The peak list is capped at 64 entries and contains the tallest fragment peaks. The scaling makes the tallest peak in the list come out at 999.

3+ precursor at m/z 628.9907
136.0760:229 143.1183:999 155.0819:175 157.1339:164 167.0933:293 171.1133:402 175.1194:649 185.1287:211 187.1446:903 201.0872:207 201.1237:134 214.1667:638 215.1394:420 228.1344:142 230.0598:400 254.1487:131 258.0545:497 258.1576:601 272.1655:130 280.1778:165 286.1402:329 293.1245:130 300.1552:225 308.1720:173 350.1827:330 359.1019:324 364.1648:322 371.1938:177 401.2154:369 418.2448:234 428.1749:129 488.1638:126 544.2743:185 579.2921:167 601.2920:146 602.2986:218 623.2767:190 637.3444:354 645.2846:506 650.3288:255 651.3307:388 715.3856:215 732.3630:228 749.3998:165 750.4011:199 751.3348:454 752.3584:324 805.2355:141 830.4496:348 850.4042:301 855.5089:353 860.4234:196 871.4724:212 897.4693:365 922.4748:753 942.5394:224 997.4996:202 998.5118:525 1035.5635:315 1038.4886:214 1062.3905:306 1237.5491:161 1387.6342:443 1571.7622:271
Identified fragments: 175.1194 is y1; 418.2448 is y4; 732.3630 is y7; 860.4234 is y8; 1387.6342 is y12; 1571.7622 is y14; 215.1394 is b2; 401.2154 is y4-NH3; 187.1446 is a2
Interpretation: TIVAIFENHQQADGSVR
Assignment confidence: 99%
Modifications: none
Calculated mass: 1883.9490 Da
Error: +0.7 ppm
Bonds covered: 7 of 16
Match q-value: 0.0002
From protein: Serine--tRNA ligase (serS, A0ABY3Z2B6)
Residues: 380-396
Observed mass: 1883.950 Da

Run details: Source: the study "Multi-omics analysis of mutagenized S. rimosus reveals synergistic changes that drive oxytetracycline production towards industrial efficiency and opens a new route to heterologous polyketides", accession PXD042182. organism=Streptomyces rimosus subsp. rimosus. Conditions of this sample: material: cells. Digestion was done with trypsin. For these measurements the instrument was Q Exactive HF. Note that fragments of known charge are reported as if singly charged.